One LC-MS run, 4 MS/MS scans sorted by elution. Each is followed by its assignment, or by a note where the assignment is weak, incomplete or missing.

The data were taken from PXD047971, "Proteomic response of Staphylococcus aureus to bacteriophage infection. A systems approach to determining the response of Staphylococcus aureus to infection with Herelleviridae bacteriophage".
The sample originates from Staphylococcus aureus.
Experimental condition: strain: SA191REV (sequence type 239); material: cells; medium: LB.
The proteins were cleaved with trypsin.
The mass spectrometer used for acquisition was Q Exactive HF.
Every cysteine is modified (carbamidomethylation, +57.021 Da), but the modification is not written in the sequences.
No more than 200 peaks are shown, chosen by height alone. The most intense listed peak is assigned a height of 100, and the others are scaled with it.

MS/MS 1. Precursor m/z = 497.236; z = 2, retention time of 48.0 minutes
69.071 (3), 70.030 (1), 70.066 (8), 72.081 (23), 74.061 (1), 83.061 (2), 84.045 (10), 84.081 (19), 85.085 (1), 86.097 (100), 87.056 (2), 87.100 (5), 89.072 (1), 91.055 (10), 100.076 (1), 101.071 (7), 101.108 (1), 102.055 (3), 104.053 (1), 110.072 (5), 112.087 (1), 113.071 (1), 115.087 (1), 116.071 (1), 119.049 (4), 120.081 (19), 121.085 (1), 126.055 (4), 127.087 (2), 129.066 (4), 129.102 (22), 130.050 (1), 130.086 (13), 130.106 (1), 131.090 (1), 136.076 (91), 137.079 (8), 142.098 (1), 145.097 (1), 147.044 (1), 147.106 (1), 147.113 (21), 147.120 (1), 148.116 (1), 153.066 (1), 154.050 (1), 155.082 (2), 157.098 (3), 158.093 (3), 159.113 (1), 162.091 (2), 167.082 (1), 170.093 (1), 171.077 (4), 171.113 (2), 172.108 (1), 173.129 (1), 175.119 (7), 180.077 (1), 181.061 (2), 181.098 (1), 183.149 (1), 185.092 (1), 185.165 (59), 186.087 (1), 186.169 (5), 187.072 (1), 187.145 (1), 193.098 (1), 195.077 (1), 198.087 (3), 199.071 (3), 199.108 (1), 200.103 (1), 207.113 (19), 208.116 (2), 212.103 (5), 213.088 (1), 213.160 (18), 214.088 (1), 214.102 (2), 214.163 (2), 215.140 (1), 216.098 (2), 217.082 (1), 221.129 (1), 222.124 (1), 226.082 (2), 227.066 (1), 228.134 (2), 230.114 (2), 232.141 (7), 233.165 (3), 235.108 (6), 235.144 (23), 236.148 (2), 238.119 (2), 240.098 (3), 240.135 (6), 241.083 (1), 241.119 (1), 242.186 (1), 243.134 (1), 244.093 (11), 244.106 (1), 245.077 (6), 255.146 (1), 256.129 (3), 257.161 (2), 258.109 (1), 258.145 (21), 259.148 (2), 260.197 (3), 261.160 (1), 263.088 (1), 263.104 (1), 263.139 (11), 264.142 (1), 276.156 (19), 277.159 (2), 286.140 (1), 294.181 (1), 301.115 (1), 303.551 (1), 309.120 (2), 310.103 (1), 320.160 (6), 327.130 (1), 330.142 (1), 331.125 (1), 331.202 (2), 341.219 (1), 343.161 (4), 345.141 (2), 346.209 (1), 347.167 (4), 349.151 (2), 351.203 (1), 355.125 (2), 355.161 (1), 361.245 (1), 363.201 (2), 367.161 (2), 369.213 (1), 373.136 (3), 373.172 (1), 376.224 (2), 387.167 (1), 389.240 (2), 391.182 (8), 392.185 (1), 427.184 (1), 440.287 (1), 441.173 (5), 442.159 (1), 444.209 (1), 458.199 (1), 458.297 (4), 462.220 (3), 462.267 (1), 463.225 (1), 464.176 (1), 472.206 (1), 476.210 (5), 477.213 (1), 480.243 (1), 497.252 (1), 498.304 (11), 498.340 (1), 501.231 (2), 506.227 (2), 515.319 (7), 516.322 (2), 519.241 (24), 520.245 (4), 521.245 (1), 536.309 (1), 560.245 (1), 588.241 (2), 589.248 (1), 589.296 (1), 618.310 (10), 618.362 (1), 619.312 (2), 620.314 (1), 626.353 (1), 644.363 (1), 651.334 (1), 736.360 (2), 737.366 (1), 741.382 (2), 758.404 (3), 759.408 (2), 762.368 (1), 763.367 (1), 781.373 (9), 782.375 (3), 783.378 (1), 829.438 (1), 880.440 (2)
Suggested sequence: QEFIEN(deam)GR
P(correct): 65%
Other candidates: nothing close
What each peak is: 84.045 is E-H2O immonium, 86.097 is L/I immonium, 87.100 is L/I immonium 13C, 101.071 is a1, 102.055 is E immonium, 112.087 is R-NH3 immonium, 120.081 is F immonium, 121.085 is F immonium 13C, 158.093 is y1-NH3, 175.119 is y1, 230.114 is a2, 232.141 is y2, 240.098 is b2-H2O, 241.083 is b2-NH3, 258.109 is b2, 330.142 is y3-NH3, 347.167 is y3, 387.167 is b3-H2O, 458.199 is y4-H2O, 476.210 is y4, 477.213 is y4 13C, 501.231 is b4-NH3, 519.241 is EFIE internal, 520.245 is EFIE internal 13C, 521.245 is EFIE internal 13C2, 589.296 is y5, 736.360 is y6, 737.366 is y6 13C

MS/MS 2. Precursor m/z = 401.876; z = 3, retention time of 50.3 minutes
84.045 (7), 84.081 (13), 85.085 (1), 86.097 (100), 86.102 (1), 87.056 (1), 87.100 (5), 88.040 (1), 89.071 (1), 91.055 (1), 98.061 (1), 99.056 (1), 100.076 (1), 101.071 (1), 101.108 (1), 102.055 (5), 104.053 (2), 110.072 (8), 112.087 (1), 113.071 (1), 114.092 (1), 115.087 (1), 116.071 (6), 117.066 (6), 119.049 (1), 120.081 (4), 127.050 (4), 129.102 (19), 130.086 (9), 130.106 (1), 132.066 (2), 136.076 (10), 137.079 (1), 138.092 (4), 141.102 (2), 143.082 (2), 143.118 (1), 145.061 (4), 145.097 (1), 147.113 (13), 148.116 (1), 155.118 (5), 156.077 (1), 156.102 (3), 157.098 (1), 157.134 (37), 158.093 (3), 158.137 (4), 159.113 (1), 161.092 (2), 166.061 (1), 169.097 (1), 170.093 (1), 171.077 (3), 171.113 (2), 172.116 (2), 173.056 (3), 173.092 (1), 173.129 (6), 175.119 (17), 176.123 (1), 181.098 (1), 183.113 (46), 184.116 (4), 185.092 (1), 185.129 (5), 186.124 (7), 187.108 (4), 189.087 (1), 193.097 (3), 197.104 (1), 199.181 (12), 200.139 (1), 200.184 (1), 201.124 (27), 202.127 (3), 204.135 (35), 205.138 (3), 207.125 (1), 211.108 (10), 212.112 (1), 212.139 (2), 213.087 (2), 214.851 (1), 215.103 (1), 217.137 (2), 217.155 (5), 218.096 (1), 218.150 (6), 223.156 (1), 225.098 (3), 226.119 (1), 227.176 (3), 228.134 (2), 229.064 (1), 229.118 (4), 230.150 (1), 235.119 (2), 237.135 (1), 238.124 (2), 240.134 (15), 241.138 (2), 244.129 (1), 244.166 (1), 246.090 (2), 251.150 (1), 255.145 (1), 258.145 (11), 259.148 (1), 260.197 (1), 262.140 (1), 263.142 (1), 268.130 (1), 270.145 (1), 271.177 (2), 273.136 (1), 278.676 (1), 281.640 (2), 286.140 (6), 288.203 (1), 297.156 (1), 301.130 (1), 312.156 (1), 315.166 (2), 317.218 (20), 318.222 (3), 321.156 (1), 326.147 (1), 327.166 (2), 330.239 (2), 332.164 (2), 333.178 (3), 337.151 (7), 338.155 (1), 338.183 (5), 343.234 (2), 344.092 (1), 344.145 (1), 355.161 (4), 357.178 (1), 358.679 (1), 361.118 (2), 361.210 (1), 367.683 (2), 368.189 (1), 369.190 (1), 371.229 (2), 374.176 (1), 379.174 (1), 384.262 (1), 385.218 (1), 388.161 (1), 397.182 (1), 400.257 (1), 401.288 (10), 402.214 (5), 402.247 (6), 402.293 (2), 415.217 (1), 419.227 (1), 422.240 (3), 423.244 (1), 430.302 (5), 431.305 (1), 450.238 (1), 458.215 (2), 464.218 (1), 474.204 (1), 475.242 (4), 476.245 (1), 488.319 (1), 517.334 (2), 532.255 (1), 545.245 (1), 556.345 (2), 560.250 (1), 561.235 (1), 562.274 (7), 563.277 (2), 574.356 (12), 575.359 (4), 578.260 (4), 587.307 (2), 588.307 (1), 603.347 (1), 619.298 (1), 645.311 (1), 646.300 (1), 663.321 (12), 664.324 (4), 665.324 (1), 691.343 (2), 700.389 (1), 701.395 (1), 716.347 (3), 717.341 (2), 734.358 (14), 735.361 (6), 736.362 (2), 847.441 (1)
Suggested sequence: AIGDIATSHYR
P(correct): 95%
Other candidates: nothing close
Share of listed intensity explained: 34%
Bonds covered: 8 of 10
Source protein: Coenzyme A disulfide reductase (cdr, Q99VC0)
Residues: 274-284
What each peak is: 86.097 is L/I immonium, 87.100 is L/I immonium 13C, 88.040 is D immonium, 110.072 is H immonium, 112.087 is R-NH3 immonium, 136.076 is Y immonium, 137.079 is Y immonium 13C, 157.134 is a2, 158.093 is y1-NH3, 158.137 is a2 13C, 175.119 is y1, 176.123 is y1 13C, 185.129 is b2, 238.124 is y3^2, 281.640 is y4^2, 286.140 is IGD internal, 321.156 is y2-NH3, 326.147 is TSH internal, 332.164 is y5^2, 338.183 is y2, 357.178 is b4, 358.679 is y6-H2O^2, 367.683 is y6^2, 388.161 is SHY internal, 397.182 is ATSH internal, 415.217 is y7-H2O^2, 458.215 is y3-NH3, 475.242 is y3, 476.245 is y3 13C, 545.245 is y4-NH3, 562.274 is y4, 563.277 is y4 13C, 645.311 is y5-H2O, 646.300 is y5-NH3, 663.321 is y5, 664.324 is y5 13C, 665.324 is y5 13C2, 716.347 is y6-H2O, 734.358 is y6, 735.361 is y6 13C, 736.362 is y6 13C2, 847.441 is y7

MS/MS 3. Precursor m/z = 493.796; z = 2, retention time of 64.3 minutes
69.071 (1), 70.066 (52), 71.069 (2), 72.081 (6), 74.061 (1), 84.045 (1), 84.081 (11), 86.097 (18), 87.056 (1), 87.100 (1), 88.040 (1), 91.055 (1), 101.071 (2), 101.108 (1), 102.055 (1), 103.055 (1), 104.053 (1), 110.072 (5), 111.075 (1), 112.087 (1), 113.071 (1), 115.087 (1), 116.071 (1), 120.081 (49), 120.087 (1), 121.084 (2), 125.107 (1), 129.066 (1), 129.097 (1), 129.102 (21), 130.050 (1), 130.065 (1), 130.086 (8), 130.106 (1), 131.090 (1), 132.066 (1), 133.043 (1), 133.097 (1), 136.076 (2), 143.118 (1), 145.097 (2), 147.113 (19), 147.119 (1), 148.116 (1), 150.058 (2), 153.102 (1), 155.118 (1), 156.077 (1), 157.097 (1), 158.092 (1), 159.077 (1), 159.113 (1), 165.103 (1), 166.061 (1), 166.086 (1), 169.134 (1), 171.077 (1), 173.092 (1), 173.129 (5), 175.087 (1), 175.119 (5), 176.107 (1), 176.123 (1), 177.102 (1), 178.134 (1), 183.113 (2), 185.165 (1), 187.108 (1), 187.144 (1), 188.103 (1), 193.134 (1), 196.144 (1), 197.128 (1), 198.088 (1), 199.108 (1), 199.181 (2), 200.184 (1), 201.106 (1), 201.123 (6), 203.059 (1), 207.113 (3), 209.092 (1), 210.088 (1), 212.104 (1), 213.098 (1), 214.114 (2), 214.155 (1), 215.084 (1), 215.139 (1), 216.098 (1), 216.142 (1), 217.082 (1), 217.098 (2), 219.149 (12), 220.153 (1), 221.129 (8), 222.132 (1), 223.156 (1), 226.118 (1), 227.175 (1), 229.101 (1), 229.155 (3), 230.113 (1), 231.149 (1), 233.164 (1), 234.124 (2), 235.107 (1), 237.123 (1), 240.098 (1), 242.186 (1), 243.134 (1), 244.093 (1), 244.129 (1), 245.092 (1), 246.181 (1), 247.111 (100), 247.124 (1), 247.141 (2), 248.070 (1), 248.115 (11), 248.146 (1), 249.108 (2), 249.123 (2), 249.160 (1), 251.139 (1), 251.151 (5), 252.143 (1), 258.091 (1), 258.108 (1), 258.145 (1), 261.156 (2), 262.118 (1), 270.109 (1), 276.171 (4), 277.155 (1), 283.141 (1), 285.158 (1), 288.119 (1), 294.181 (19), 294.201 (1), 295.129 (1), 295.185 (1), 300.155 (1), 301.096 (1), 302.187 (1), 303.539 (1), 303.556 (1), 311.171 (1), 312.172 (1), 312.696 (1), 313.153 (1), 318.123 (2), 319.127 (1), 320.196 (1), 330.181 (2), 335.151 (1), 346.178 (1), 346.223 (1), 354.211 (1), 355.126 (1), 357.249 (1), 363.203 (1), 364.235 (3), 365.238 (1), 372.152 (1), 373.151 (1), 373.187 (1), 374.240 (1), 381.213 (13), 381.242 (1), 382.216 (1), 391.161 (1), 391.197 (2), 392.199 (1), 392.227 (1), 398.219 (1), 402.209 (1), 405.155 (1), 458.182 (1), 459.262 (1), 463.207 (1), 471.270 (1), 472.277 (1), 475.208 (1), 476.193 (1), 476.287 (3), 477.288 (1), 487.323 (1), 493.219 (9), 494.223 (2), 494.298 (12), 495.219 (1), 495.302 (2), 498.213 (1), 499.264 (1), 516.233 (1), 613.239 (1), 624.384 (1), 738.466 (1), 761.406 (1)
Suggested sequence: TFLHLINK picked at isotope +1
P(correct): 30%
Other candidates: nothing close
What each peak is: 74.061 is a1, 84.081 is K-NH3 immonium, 86.097 is L/I immonium, 87.056 is N immonium, 87.100 is L/I immonium 13C, 101.108 is K immonium, 110.072 is H immonium, 111.075 is H immonium 13C, 120.081 is F immonium, 121.084 is F immonium 13C, 129.102 is y1-H2O, 130.086 is y1-NH3, 131.090 is y1-NH3 13C, 147.113 is y1, 148.116 is y1 13C, 221.129 is a2, 222.132 is a2 13C, 244.129 is y2-NH3, 249.123 is b2, 261.156 is y2, 312.696 is y5^2, 354.211 is b6-H2O^2, 364.235 is LHL internal, 365.238 is LHL internal 13C, 374.240 is y3, 398.219 is FLH internal, 471.270 is a4, 487.323 is y4, 499.264 is b4, 624.384 is y5

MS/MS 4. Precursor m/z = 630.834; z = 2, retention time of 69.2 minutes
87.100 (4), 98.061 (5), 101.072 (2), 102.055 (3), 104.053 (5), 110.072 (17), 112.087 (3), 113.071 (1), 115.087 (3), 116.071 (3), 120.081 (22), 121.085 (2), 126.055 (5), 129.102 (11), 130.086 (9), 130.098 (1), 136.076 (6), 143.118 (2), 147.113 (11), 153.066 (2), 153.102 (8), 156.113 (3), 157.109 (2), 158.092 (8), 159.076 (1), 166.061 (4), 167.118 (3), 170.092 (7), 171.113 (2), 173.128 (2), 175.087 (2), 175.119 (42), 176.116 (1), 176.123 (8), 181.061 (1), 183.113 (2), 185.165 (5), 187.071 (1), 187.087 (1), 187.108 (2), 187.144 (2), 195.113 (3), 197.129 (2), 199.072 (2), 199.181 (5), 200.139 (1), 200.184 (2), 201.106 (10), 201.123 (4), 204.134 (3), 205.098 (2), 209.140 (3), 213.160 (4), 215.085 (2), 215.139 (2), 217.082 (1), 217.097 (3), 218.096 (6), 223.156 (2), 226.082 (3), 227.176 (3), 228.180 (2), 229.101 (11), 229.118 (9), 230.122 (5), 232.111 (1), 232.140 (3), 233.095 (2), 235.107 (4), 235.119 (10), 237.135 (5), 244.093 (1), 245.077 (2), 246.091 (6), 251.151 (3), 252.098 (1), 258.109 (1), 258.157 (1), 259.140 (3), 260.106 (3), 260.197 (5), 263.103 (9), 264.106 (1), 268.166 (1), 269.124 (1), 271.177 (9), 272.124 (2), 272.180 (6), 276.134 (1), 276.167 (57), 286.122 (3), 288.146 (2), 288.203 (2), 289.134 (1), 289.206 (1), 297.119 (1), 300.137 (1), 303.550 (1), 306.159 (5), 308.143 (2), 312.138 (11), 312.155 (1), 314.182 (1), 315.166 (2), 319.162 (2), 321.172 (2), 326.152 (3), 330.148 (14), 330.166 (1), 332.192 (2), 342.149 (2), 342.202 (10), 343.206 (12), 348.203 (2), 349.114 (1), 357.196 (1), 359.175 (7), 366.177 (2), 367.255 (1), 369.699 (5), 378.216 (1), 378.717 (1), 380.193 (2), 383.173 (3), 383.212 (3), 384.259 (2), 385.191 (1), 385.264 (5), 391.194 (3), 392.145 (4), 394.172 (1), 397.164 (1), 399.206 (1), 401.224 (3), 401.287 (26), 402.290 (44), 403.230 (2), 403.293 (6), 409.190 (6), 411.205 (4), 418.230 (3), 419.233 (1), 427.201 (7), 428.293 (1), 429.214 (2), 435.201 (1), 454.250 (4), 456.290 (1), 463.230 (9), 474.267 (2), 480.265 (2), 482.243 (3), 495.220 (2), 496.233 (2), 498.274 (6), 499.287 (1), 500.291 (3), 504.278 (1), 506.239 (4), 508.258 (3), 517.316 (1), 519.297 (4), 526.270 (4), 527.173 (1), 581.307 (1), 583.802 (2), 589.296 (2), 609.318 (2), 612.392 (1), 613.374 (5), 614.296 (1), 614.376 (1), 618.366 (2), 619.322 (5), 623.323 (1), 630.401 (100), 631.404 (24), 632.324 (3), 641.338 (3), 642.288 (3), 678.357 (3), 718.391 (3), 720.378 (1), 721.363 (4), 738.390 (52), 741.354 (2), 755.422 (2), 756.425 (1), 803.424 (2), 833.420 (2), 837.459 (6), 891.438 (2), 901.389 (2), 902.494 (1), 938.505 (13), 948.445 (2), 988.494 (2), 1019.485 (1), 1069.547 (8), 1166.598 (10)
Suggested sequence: unknown